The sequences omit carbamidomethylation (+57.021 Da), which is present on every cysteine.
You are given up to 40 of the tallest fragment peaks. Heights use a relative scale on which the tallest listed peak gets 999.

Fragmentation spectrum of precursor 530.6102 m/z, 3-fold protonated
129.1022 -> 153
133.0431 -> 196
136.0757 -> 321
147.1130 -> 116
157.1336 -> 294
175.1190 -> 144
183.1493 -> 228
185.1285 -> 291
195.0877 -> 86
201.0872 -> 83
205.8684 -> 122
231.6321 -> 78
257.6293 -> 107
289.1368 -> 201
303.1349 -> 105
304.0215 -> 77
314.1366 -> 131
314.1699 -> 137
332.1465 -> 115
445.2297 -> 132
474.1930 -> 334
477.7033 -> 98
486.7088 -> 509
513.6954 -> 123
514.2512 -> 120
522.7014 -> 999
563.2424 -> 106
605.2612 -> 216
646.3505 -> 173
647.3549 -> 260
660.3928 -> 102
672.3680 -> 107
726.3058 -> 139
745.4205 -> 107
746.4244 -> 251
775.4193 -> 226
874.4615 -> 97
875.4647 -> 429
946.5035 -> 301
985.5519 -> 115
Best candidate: HGHLCPIDTGLIEK - almost certain
Mods: only the fixed ones | Elemental formula: C69H112N20O21S | Precursor mass error: +3.5 ppm | Matched intensity: 21% | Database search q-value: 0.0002 | From protein: DNA (cytosine-5)-methyltransferase 1 (DNMT1, P26358) | Location: 416-429 | Protein's organism: Homo sapiens | Measured neutral mass: 1588.809 Da
What each peak is: 129.1022 y(1)-H2O, 133.0431 imm. C(cam), 147.1130 y(1), 195.0877 b(2), 303.1349 b(5)²⁺, 314.1366 b(3)-H2O, 332.1465 b(3), 445.2297 b(4), 605.2612 b(5), 660.3928 y(6), 775.4193 y(7), 985.5519 y(9)

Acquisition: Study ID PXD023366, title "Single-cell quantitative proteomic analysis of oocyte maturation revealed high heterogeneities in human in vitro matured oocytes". The origin of the sample is Homo sapiens. Recorded for this sample: material: oocyte (single cell); time: metaphase II; treatment: in vitro maturation. Proteolysis was carried out with trypsin. The spectra come from Q Exactive HF, and fragmentation was by HCD.